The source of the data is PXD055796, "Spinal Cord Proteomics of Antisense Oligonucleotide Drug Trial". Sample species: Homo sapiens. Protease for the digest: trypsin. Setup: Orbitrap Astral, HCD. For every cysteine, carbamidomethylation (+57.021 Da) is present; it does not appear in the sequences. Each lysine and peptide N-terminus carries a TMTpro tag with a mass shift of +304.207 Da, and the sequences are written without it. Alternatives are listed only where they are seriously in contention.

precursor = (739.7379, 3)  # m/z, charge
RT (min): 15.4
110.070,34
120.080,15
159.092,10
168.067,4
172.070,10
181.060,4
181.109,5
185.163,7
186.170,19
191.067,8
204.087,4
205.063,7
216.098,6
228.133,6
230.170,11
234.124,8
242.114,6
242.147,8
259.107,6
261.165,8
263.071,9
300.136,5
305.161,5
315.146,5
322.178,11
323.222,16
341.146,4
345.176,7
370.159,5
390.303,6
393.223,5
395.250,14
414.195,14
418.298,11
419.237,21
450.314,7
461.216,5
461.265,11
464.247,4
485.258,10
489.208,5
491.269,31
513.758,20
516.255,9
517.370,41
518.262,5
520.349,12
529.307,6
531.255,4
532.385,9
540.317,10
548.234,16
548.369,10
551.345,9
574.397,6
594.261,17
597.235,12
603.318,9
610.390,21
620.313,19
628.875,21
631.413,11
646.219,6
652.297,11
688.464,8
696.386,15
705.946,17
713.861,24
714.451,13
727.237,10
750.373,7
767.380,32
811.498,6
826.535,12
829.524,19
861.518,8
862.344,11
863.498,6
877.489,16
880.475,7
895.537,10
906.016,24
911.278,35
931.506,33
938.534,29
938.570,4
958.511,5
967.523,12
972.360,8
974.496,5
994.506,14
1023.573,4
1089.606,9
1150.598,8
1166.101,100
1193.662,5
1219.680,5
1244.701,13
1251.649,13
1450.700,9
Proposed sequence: LVNTFSGVTNLFSNPFR
Conf.: 0.99
Elemental formula: C96[13C]7H158N24[15N]2O28
Error: +0.2 ppm
Matched intensity: 18%
Bond coverage: 10 of 16
Protein's organism: Homo sapiens
Matched peaks:
ion	m/z
b2	517.370
y6	767.380
y3	419.237
y5	620.313
Imm-F	120.080
y8	994.506
y11	1251.649
b4-H2O	714.451
b3	631.413
b1	418.298
y4-NH3	516.255
b5-H2O	861.518
y7	880.475
a1	390.303
y2-NH3	305.161
b7	1023.573